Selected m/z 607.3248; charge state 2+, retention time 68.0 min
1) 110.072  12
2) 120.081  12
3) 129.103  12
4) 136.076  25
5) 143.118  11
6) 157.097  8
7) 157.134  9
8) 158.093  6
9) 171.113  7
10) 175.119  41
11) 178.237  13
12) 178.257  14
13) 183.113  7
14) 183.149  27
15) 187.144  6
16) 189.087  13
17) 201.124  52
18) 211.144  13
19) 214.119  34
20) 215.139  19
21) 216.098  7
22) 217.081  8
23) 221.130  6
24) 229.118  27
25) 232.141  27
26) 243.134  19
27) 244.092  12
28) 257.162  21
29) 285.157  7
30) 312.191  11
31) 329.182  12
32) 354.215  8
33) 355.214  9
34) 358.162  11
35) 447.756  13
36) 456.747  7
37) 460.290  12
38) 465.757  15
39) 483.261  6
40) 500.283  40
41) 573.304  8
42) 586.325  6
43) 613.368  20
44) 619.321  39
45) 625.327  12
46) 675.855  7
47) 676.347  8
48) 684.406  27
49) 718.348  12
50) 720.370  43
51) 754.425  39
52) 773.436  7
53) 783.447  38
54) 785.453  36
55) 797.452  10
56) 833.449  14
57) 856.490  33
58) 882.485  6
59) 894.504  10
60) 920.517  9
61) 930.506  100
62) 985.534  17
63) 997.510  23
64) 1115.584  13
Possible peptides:
  DLEATALPLDR (confidence 99%)
Mods: none; Elemental formula: C52H88N14O19; Mass error: +0.0 ppm; Bond coverage: 7 of 10; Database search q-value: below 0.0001; Organism: Moorella thermoacetica; Precursor neutral mass: 1212.635 Da; Residues whose order the peaks leave open: D1-L2, P8-D10
Marked peaks:
1) 110.072  12 unknown
2) 120.081  12 unknown
3) 129.103  12 unknown
4) 136.076  25 unknown
5) 143.118  11 unknown
6) 157.097  8 unknown
7) 157.134  9 unknown
8) 158.093  6 y1-17
9) 171.113  7 unknown
10) 175.119  41 y1
11) 178.237  13 unknown
12) 178.257  14 unknown
13) 183.113  7 unknown
14) 183.149  27 unknown
15) 187.144  6 unknown
16) 189.087  13 unknown
17) 201.124  52 a2
18) 211.144  13 unknown
19) 214.119  34 unknown
20) 215.139  19 unknown
21) 216.098  7 unknown
22) 217.081  8 unknown
23) 221.130  6 unknown
24) 229.118  27 b2
25) 232.141  27 unknown
26) 243.134  19 unknown
27) 244.092  12 unknown
28) 257.162  21 unknown
29) 285.157  7 unknown
30) 312.191  11 unknown
31) 329.182  12 unknown
32) 354.215  8 unknown
33) 355.214  9 unknown
34) 358.162  11 b3
35) 447.756  13 unknown
36) 456.747  7 unknown
37) 460.290  12 unknown
38) 465.757  15 unknown
39) 483.261  6 y4-17
40) 500.283  40 y4
41) 573.304  8 unknown
42) 586.325  6 unknown
43) 613.368  20 y5
44) 619.321  39 unknown
45) 625.327  12 unknown
46) 675.855  7 unknown
47) 676.347  8 unknown
48) 684.406  27 y6
49) 718.348  12 unknown
50) 720.370  43 unknown
51) 754.425  39 unknown
52) 773.436  7 unknown
53) 783.447  38 unknown
54) 785.453  36 y7
55) 797.452  10 unknown
56) 833.449  14 unknown
57) 856.490  33 y8
58) 882.485  6 unknown
59) 894.504  10 unknown
60) 920.517  9 unknown
61) 930.506  100 unknown
62) 985.534  17 y9
63) 997.510  23 unknown
64) 1115.584  13 unknown

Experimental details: The sample was prepared from Moorella thermoacetica ATCC 39073. The digestion used trypsin. Fragment spectra were generated by HCD and measured on Orbitrap Fusion Lumos.